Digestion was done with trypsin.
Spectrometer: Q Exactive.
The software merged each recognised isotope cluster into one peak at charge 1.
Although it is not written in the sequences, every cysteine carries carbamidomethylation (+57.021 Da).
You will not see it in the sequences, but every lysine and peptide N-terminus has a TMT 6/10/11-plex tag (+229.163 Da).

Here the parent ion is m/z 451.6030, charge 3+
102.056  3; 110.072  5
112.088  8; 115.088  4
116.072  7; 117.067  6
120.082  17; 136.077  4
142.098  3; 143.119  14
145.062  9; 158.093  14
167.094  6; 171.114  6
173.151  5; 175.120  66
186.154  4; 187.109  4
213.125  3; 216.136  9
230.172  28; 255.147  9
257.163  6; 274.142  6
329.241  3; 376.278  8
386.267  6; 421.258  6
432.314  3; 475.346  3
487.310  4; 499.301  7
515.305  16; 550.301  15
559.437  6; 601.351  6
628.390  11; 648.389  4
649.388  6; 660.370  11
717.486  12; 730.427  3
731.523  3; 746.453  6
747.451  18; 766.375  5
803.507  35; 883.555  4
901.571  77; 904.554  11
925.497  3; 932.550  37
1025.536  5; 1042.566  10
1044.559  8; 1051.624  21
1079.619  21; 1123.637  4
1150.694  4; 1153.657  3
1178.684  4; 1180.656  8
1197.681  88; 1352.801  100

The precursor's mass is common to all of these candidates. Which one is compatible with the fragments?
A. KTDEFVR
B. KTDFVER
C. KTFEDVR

KTDEFVR (A). Matches among the b and y ions: 8 for A, 5 for B and 4 for C.

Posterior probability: 0.95
Peak annotations:
m/z 102.056: immonium E
m/z 112.088: immonium R-NH3
m/z 120.082: immonium F
m/z 158.093: y1-NH3
m/z 175.120: y1
m/z 230.172: intact tag
m/z 257.163: y2-NH3
m/z 421.258: y3
m/z 550.301: y4
m/z 559.437: a1
m/z 766.375: y6
m/z 803.507: b3
m/z 904.554: a4
m/z 932.550: b4
m/z 1051.624: a5
m/z 1079.619: b5
m/z 1150.694: a6
m/z 1178.684: b6
m/z 1352.801: p